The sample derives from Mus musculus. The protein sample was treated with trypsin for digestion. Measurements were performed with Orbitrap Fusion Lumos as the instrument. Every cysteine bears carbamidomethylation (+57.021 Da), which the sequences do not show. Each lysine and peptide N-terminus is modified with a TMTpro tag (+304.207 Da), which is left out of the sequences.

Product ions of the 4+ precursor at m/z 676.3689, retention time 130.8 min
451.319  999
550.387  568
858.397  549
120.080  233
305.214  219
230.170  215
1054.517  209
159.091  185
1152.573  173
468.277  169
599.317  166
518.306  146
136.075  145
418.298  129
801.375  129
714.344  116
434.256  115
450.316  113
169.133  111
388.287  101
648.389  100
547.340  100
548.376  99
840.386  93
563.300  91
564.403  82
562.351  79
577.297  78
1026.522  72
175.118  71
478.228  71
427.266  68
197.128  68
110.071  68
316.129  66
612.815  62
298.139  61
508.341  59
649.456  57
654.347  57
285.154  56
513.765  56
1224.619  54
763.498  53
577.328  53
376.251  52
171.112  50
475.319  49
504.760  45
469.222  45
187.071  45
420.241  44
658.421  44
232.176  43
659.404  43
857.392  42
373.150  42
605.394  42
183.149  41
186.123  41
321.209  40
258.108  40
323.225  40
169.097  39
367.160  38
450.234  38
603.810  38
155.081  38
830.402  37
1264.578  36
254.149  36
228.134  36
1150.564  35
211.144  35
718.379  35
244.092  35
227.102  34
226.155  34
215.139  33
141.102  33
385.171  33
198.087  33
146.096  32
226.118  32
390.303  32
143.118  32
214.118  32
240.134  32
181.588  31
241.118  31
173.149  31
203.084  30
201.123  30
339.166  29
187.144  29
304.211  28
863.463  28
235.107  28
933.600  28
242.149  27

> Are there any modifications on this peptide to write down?
Yes. Reportable: deamidation on N3.

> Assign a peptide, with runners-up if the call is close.
  YMN(deam)SGPVVAMVWEGLNVVK - very high, 99%

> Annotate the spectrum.
451.32 is y1, 550.39 is y2, 649.46 is y3, 763.50 is y4, 933.60 is y6, 468.28 is b1, 599.32 is b2, 714.34 is b3, 801.38 is b4, 858.40 is b5, 1054.52 is b7, 1224.62 is b9, 840.39 is b5-H2O, 830.40 is a5, 1026.52 is a7, 143.12 is int VA-CO, 155.08 is int GP, 169.13 is int PV-CO, 171.11 is int VA, 186.12 is int NV-CO, 187.07 is int EG, 197.13 is int PV, 203.08 is int AM, 214.12 is int NV, 228.13 is int LN, 254.15 is int GPV, 285.15 is int GLN, 316.13 is int WE, 373.15 is int WEG, 136.08 is imm Y, 159.09 is imm W, 305.21 is whole tag

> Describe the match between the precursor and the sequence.
The theoretical m/z is 676.3690, which gives an error of -0.1 ppm.

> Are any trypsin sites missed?
Zero.

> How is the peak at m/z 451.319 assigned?
Ion y1 is the peak at m/z 451.319: the last residue (K), charge 1+.

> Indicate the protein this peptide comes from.
Nucleoside diphosphate kinase B (Nme2, Q01768), residues 67 to 85 (shared; other genes: 2).